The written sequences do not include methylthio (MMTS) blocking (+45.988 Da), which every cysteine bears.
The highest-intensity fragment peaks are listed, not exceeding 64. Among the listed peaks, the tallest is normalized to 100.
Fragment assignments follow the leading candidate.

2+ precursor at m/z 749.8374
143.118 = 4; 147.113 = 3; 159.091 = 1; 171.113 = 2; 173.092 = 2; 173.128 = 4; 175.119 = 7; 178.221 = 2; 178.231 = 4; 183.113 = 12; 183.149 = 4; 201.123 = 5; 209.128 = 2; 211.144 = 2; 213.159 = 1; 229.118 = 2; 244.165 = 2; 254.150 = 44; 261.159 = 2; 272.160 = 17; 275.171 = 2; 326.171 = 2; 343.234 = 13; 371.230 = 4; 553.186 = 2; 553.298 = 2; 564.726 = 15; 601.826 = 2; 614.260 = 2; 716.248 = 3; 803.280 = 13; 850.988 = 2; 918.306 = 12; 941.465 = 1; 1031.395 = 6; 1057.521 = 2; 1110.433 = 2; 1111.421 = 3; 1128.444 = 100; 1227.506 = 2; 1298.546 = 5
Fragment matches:
y1+ +R	175.119
y4+ +CND	553.186
y5+ +Y	716.248
y6+ +S	803.280
y7+ +D	918.306
y8+ +L	1031.395
y9+ +P	1128.444
y9++	564.726
y10+ +V	1227.506
y10++	614.260
y11+ +A	1298.546
b2+ +VT	201.123
b3+ +A	272.160
b4+ +V	371.230
y9-H2O+	1110.433
y9-NH3+	1111.421
b2-H2O+	183.113
b3-H2O+	254.150
a2+	173.128
a3+	244.165
a4+	343.234
AV-CO internal	143.118
AV internal	171.113
TA internal	173.092
PL-CO internal	183.149
PL internal	211.144
LD internal	229.118
PLD internal	326.171
Match: VTAVPLDSYCNDR
Assignment confidence: 99%
Modified residues: only the fixed ones
Theoretical neutral mass: 1497.6592 Da
Intensity explained: 92%
Bond coverage: 9 of 12
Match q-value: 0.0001
From protein: Chromatin-remodeling ATPase INO80 (Ino80, Q6ZPV2)
Location: 1020-1032
Species: Mus musculus
Residues the ladder does not order: V1-T2, C10-D12

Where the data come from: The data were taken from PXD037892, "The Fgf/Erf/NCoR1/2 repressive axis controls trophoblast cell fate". Material from Mus musculus was analysed. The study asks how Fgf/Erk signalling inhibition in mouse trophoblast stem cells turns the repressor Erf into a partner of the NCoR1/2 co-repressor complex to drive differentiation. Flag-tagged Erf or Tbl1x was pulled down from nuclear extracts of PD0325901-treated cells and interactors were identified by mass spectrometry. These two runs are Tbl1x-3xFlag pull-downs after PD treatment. Protease for the digest: trypsin. Fragmentation used: HCD.